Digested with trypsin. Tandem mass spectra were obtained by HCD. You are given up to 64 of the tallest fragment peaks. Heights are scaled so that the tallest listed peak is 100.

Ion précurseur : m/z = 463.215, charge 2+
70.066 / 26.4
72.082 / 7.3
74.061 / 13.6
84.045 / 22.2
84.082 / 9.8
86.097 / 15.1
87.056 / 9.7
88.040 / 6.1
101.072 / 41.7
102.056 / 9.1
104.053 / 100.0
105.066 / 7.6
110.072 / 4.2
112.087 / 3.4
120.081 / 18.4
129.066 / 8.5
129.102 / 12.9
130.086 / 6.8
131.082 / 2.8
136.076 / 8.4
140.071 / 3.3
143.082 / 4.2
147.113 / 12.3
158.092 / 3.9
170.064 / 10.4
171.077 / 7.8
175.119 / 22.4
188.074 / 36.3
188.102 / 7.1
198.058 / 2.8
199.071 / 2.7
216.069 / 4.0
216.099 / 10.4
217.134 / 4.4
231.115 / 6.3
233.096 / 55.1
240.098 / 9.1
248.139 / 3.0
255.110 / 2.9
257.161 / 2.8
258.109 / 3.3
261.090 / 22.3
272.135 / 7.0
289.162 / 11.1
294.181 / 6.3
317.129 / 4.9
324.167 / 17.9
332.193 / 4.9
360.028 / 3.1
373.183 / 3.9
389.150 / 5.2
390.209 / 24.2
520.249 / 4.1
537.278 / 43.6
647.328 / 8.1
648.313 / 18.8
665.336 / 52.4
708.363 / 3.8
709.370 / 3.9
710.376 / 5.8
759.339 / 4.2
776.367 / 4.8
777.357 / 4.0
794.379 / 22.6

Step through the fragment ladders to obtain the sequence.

Precursor: m/z 463.215; charge: 2+; neutral mass: 924.415 Da.

y series, read from the C-terminus, starting from water plus a proton (19.018):
y1 175.119: +156.101 = R
y2 289.162: +114.043 = N
y3 390.209: +101.047 = T
y4 537.278: +147.069 = F
y5 665.336: +128.058 = Q
y6 794.379: +129.043 = E
Last y -> MH+ (whole peptide): 131.04 = M

From the N-terminus, the b series, with one proton (1.007) as its origin:
b2 261.090: +260.083 = a mass that would fit E + M
b3 389.150: +128.060 = Q

The peptide assignment is MEQFTNR, for which the calculated mass is 924.412 Da.

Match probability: 0.99
Matched peaks: 175.119 y1, 289.162 y2, 390.209 y3, 537.278 y4, 665.336 y5, 794.379 y6, 261.090 b2, 389.150 b3, 158.092 y1-NH3, 272.135 y2-NH3, 373.183 y3-NH3, 520.249 y4-NH3, 647.328 y5-H2O, 648.313 y5-NH3, 324.167 y5-H2O++, 776.367 y6-H2O, 777.357 y6-NH3, 233.096 a2, 188.102 internal TN-CO, 216.099 internal TN, 240.098 internal EQ-H2O, 258.109 internal EQ, 74.061 T immonium, 84.045 E-H2O immonium, 87.056 N immonium, 101.072 Q immonium, 102.056 E immonium, 104.053 M immonium, 112.087 R-NH3 immonium, 120.081 F immonium